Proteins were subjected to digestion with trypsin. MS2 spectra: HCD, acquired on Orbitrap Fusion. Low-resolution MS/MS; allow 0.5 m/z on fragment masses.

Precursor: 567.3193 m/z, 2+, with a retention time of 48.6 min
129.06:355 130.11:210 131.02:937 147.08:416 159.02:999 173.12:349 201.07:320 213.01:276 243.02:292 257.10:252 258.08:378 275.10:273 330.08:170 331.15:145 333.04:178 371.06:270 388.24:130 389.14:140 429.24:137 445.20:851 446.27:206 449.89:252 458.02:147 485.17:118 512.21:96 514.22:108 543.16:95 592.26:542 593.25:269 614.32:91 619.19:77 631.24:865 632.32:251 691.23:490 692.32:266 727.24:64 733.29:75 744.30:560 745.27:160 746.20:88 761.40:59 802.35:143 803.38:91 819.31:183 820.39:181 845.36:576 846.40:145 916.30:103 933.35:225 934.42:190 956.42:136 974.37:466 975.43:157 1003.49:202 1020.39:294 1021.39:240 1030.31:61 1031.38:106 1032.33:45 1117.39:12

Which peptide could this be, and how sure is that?
LSNQVFNALK (0.99)

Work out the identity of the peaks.
445.20 [y4] | 592.26 [y5] | 691.23 [y6] | 147.08 [y1] | 129.06 [y1-H2O] | 173.12 [a2] | 201.07 [b2] | 1020.39 [y9] | 243.02 [y2-NH3] | 593.25 [y5 13C] | 692.32 [y6 13C] | 1021.39 [y9 13C] | 933.35 [y8] | 446.27 [y4 13C] | 1003.49 [y9-NH3] | 819.31 [y7] | 331.15 [y3] | 802.35 [y7-NH3] | 514.22 [a5]

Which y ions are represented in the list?
y1, y3, y4, y5, y6, y7, y8 and y9.

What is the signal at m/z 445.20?
The ion observed at m/z 445.20 is y4. It represents the last 4 residues (NALK), charge 1+.